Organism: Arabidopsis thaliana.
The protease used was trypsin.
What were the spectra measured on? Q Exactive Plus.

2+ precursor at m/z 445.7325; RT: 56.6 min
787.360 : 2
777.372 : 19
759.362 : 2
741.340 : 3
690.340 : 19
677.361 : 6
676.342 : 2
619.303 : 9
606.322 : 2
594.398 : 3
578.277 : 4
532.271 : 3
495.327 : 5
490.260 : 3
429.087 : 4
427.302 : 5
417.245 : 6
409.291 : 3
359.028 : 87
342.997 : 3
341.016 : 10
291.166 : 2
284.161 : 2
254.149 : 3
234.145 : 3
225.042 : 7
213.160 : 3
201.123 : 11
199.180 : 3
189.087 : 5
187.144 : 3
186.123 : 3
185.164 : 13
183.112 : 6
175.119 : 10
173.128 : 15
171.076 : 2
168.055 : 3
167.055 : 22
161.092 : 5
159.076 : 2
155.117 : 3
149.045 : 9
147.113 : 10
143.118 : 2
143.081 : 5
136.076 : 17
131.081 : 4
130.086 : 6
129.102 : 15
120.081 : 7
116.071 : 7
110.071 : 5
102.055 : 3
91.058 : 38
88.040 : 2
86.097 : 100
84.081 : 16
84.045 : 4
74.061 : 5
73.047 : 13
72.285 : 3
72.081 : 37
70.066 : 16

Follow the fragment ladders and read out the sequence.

With a charge of 2+, the precursor at m/z 445.7325 amounts to 889.450 Da as a neutral molecule.

y series | from C-terminus | start H2O + H+ (19.018):
y1 175.119: +156.101 = R
y3 417.245: +242.126 = possibly E + L/I, or K + N (order not shown)
y4 532.271: +115.026 = D
y5 619.303: +87.032 = S
y6 690.340: +71.037 = A
y7 777.372: +87.032 = S
Gap between the last y ion and the whole peptide (MH+): 113.09 = L/I

From these steps alone: LSASD<242.126>R. Each L may be isoleucine.

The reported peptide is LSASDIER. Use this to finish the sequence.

IE weighs 242.127, for the gap of 242.126.
The whole peptide comes to 889.451 Da, against 889.450 measured.

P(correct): 0.99
Peak labels: 84.045 = imm E-H2O, 86.097 = imm L/I, 88.040 = imm D, 102.055 = imm E, 173.128 = a2, 175.119 = y1, 183.112 = b2-H2O, 201.123 = b2, 254.149 = b3-H2O, 417.245 = y3, 532.271 = y4, 619.303 = y5, 690.340 = y6, 759.362 = y7-H2O, 777.372 = y7